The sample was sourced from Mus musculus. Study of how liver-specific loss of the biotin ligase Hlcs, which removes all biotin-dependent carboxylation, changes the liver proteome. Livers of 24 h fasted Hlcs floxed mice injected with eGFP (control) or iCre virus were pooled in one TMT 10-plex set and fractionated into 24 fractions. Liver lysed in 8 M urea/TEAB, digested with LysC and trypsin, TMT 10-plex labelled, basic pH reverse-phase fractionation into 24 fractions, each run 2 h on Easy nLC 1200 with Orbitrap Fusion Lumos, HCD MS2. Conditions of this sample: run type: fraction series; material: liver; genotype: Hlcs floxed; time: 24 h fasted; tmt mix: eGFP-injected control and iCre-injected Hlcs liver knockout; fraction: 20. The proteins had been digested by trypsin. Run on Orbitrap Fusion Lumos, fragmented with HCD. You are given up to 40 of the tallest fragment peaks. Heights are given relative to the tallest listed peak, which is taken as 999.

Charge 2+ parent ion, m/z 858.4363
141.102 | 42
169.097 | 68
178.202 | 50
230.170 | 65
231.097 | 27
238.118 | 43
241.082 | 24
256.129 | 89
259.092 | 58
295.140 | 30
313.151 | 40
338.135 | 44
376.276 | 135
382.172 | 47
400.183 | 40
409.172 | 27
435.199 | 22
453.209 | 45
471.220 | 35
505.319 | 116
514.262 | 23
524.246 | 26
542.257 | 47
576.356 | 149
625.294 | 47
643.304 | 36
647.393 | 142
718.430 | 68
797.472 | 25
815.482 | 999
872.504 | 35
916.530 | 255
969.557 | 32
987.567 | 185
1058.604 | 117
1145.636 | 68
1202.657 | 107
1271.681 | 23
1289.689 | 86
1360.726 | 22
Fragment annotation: 141.102: internal PA-CO | 169.097: internal PA | 230.170: cleaved tag | 231.097: a2 | 238.118: internal PAS-H2O | 241.082: b2-H2O | 256.129: internal PAS | 259.092: b2 | 313.151: internal PASG | 338.135: b3-H2O | 376.276: y1 | 400.183: internal PASGS | 409.172: b4-H2O | 471.220: internal PASGSA | 505.319: y2 | 576.356: y3 | 647.393: y4 | 718.430: y5 | 797.472: y6-H2O | 815.482: y6 | 916.530: y7 | 969.557: y8-H2O | 987.567: y8 | 1058.604: y9 | 1145.636: y10 | 1202.657: y11 | 1271.681: y12-H2O | 1289.689: y12 | 1360.726: y13
Best hit: EEPASGSAATPAAAEK[TMT6plex]
Confidence: 99%
Other contenders: n/a
Molecular formula: C69[13C]4H119N18[15N]O28
Calculated mass: 1714.8576 Da
Precursor mass error: +0.2 ppm
Protein: Myristoylated alanine-rich C-kinase substrate (Marcks, P26645)
Protein positions: 70-85
Taxon: Mus musculus
Precursor neutral mass: 1714.858 Da